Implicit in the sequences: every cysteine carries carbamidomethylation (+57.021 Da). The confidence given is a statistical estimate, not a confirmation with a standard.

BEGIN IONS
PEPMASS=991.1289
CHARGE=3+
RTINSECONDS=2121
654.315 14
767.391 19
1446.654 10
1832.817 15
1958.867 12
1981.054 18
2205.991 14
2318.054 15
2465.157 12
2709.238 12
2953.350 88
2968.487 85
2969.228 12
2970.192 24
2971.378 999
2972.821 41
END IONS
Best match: VYDEKEKYNYNEEQQMLLNETYK (90%)
Modifications: none; Monoisotopic mass: 2970.3593 Da; Matched intensity: 79%; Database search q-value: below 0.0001; Neutral mass: 2970.365 Da
Peak labels: 654.32 -> y5, 767.39 -> y6, 2465.16 -> y19, 2709.24 -> y21, 1446.65 -> b11, 1832.82 -> b14, 2318.05 -> b18, 2971.38 -> prec

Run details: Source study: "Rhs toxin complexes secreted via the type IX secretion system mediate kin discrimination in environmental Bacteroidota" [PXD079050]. The sample was obtained from Chryseobacterium nematophagum. Experimental condition: material: culture supernatant (secreted proteins); time: overnight culture; extract: TCA precipitation. Digestion protease: trypsin. The instrument in this experiment was timsTOF HT.